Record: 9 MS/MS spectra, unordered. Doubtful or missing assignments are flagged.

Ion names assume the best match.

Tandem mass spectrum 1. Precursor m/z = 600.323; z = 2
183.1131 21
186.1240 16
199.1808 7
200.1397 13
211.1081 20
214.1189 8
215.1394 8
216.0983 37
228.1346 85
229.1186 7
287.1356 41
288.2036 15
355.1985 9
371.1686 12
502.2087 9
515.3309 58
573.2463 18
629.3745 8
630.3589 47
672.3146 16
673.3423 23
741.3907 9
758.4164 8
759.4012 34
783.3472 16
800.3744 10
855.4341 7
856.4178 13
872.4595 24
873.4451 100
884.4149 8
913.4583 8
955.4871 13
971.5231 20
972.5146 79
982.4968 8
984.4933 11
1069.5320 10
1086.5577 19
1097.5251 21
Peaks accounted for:
mz,ion
288.2036,y2
515.3309,y4
630.3589,y5
759.4012,y6
873.4451,y7
972.5146,y8
1086.5577,y9
228.1346,b2
741.3907,y6-H2O
855.4341,y7-H2O
856.4178,y7-NH3
955.4871,y8-NH3
1069.5320,y9-NH3
211.1081,b2-NH3
200.1397,a2
186.1240,internal NV-CO
214.1189,internal NV
Top hit: LNVNEN[+0.9840]NILR
Match confidence: 98%
Bonds covered: 7 of 9

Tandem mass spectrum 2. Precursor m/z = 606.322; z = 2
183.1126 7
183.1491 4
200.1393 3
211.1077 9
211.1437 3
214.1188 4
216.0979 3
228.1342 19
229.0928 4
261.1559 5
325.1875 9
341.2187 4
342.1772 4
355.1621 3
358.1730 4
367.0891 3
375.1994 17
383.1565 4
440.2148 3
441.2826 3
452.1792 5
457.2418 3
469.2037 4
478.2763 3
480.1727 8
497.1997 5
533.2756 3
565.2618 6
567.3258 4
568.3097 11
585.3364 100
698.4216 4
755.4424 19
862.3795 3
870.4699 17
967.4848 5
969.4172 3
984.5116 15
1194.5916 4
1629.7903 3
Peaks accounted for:
mz,ion
261.1559,y2
375.1994,y3
585.3364,y5
698.4216,y6
755.4424,y7
870.4699,y8
984.5116,y9
228.1342,b2
342.1772,b3
358.1730,y3-NH3
568.3097,y5-NH3
967.4848,y9-NH3
211.1077,b2-NH3
497.1997,b5-NH3
200.1393,a2
183.1491,internal IP-CO
211.1437,internal IP
229.0928,internal NN
325.1875,internal PIN
Top hit: LNNN[+0.9840]GIPINNK
Match confidence: 99%
Bonds covered: 7 of 10

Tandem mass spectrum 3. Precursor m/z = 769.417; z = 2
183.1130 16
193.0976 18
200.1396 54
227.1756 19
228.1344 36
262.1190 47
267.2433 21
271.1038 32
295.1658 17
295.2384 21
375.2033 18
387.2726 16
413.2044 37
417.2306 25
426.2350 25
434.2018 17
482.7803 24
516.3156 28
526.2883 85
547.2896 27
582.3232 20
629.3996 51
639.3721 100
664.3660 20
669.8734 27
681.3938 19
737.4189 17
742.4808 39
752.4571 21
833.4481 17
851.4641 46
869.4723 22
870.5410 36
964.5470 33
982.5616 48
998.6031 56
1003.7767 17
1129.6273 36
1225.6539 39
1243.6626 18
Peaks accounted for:
mz,ion
295.1658,y2
228.1344,b2
582.3232,b6
681.3938,b7
869.4723,b9
982.5616,b10
1129.6273,b11
1243.6626,b12
664.3660,b7-NH3
851.4641,b9-H2O
964.5470,b10-H2O
1225.6539,b12-H2O
200.1396,a2
375.2033,internal LFN
Top hit: QVGPSIVSTLFNIY
Match confidence: 99%
Bonds covered: 7 of 13

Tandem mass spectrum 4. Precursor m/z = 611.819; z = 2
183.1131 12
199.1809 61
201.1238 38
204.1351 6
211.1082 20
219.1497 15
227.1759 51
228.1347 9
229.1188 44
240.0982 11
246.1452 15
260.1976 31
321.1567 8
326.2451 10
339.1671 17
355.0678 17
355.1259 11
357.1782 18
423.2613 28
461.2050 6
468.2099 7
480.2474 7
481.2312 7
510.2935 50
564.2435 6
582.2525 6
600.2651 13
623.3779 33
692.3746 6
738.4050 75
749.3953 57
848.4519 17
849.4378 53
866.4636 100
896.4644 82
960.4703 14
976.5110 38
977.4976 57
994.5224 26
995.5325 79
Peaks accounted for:
mz,ion
260.1976,y2
423.2613,y3
510.2935,y4
623.3779,y5
738.4050,y6
866.4636,y7
994.5224,y8
229.1188,b2
357.1782,b3
600.2651,b5
848.4519,y7-H2O
849.4378,y7-NH3
976.5110,y8-H2O
977.4976,y8-NH3
211.1082,b2-H2O
339.1671,b3-H2O
468.2099,b4-NH3
582.2525,b5-H2O
201.1238,a2
Top hit: [+27.9949]-SLQQDLSYLK
Match confidence: 70%
Also possible: S[+27.9949]LQQDLSYLK 15%

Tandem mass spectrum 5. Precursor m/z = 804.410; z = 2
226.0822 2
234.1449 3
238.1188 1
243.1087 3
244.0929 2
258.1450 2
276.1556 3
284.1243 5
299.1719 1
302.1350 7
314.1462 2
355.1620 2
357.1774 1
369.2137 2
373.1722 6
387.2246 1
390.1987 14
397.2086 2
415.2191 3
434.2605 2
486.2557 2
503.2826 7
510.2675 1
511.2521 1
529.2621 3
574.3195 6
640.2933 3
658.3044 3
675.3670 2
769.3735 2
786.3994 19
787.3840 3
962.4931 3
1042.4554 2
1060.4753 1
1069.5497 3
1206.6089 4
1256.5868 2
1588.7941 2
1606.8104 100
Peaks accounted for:
mz,ion
234.1449,y2
434.2605,y4
1069.5497,y10
1206.6089,y11
1060.4753,b10
1042.4554,b10-H2O
1256.5868,b12-H2O
1606.8104,precursor
Top hit: AESLHSNSFSLTVSK with an M+1 precursor
Match confidence: 90%
Bonds covered: 5 of 14

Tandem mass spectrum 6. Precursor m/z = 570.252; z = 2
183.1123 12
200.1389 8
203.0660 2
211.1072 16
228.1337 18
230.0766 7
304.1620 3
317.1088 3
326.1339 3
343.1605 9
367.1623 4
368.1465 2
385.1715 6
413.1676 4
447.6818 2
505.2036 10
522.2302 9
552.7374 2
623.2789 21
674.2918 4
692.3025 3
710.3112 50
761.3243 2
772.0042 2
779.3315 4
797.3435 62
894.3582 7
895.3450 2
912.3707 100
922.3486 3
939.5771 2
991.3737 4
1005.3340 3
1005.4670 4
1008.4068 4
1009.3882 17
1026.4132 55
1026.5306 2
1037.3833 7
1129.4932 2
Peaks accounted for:
mz,ion
304.1620,y2
522.2302,y3
623.2789,y4
710.3112,y5
797.3435,y6
912.3707,y7
1026.4132,y8
228.1337,b2
343.1605,b3
505.2036,y3-NH3
692.3025,y5-H2O
779.3315,y6-H2O
894.3582,y7-H2O
895.3450,y7-NH3
447.6818,y7-H2O++
1008.4068,y8-H2O
1009.3882,y8-NH3
211.1072,b2-NH3
326.1339,b3-NH3
413.1676,b4-NH3
200.1389,a2
203.0660,internal DS
230.0766,internal ND
317.1088,internal NDS
Top hit: LNDSSTW[+31.9898]ER
Match confidence: 90%
Bonds covered: 7 of 8

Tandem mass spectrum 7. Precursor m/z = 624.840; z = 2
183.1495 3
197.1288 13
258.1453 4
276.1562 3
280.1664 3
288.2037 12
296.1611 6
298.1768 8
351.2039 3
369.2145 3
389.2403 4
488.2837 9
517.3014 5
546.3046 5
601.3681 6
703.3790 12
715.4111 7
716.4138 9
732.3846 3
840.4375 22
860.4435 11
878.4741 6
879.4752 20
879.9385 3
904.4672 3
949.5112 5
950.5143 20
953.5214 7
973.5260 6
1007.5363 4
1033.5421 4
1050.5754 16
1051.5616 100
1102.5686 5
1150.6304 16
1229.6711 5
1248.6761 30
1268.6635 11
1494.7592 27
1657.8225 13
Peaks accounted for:
mz,ion
276.1562,y2
389.2403,y3
517.3014,y4
703.3790,y5
840.4375,y6
953.5214,y7
1050.5754,y8
296.1611,b3
546.3046,b5
732.3846,b6
860.4435,b7
973.5260,b8
1102.5686,b9
258.1453,y2-H2O
1033.5421,y8-NH3
1248.6761,precursor
Top hit: [+27.9949]-GLPLHWQLEK
Match confidence: 85%
Bonds covered: 8 of 9

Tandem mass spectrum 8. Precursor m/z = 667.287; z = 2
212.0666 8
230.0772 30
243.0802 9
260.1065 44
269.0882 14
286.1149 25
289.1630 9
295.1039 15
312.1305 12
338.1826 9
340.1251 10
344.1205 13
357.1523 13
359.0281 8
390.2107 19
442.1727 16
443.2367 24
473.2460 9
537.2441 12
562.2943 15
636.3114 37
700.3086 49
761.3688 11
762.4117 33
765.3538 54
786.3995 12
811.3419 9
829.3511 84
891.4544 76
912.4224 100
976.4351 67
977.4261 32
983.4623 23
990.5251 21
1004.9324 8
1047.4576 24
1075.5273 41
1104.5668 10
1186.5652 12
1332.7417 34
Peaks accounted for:
mz,ion
289.1630,y3
390.2107,y4
537.2441,y5
700.3086,y6
829.3511,y7
1047.4576,y9
286.1149,b3
357.1523,b4
473.2460,y5-CH4SO
636.3114,y6-CH4SO
765.3538,y7-CH4SO
811.3419,y7-H2O
912.4224,y8-CH4SO
983.4623,y9-CH4SO
269.0882,b3-NH3
340.1251,b4-NH3
Top hit: GNNAFEYM[+15.9949]TGGR with an M+1 precursor
Match confidence: 99%
Bonds covered: 7 of 11

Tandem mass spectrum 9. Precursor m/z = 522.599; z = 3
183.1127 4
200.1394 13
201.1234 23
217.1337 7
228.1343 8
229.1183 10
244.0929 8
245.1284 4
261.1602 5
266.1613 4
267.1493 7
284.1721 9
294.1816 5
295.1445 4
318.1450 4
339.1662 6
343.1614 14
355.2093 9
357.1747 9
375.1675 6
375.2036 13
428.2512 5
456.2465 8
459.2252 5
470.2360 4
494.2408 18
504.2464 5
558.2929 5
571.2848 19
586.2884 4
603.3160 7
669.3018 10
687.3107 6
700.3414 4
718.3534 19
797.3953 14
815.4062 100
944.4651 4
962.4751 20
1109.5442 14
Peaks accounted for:
mz,ion
284.1721,y2
355.2093,y3
470.2360,y4
571.2848,y5
718.3534,y6
815.4062,y7
962.4751,y8
1109.5442,y9
229.1183,b2
343.1614,b3
456.2465,b4
603.3160,b5
266.1613,y2-H2O
267.1493,y2-NH3
700.3414,y6-H2O
797.3953,y7-H2O
944.4651,y8-H2O
586.2884,b5-NH3
201.1234,a2
428.2512,a4
200.1394,internal NL-CO
217.1337,internal FP-CO
228.1343,internal NL
244.0929,internal EN
245.1284,internal FP
261.1602,internal LF
295.1445,internal FF
339.1662,internal ENL-H2O
357.1747,internal ENL
375.2036,internal NLF
504.2464,internal ENLF
669.3018,internal PFTDAH
Top hit: VENLFFPFTDAHK with an M+1 precursor
Match confidence: 99%
Bonds covered: 10 of 12

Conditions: Material from Saccharomyces cerevisiae was analysed. enzyme=trypsin. The instrument in this experiment was Orbitrap Fusion Lumos. Where isotope peaks gave a fragment's charge, it was converted to its singly charged m/z.